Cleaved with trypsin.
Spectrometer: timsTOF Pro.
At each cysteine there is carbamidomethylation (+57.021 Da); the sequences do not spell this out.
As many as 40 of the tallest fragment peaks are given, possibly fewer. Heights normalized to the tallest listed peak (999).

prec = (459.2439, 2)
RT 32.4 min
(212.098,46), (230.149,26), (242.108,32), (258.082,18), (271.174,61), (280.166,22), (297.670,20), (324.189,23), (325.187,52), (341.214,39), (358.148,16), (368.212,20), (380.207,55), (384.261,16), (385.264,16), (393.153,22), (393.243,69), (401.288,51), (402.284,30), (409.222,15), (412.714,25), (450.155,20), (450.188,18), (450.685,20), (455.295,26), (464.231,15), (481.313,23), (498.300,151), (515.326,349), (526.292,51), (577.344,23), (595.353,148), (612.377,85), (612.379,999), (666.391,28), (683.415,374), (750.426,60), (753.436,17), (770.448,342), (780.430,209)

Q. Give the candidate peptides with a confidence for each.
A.
#1 M(ox)SAPNLLR - 99%

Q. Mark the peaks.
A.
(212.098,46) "?", (230.149,26) "?", (242.108,32) "?", (258.082,18) "?", (271.174,61) "y2-NH3", (280.166,22) "?", (297.670,20) "?", (324.189,23) "?", (325.187,52) "internal-PNL", (341.214,39) "internal-NLL", (358.148,16) "?", (368.212,20) "?", (380.207,55) "?", (384.261,16) "y3-NH3", (385.264,16) "?", (393.153,22) "?", (393.243,69) "?", (401.288,51) "y3", (402.284,30) "?", (409.222,15) "?", (412.714,25) "?", (450.155,20) "?", (450.188,18) "?", (450.685,20) "?", (455.295,26) "?", (464.231,15) "?", (481.313,23) "?", (498.300,151) "y4-NH3", (515.326,349) "y4", (526.292,51) "?", (577.344,23) "?", (595.353,148) "y5-NH3", (612.377,85) "?", (612.379,999) "y5", (666.391,28) "y6-NH3", (683.415,374) "y6", (750.426,60) "?", (753.436,17) "?", (770.448,342) "y7", (780.430,209) "?"

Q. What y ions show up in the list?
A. y3, y4, y5, y6 and y7.

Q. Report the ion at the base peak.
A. m/z 612.379 represents y5, namely the last 5 residues (PNLLR), charge 1+.

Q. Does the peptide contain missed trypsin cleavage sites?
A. There are none.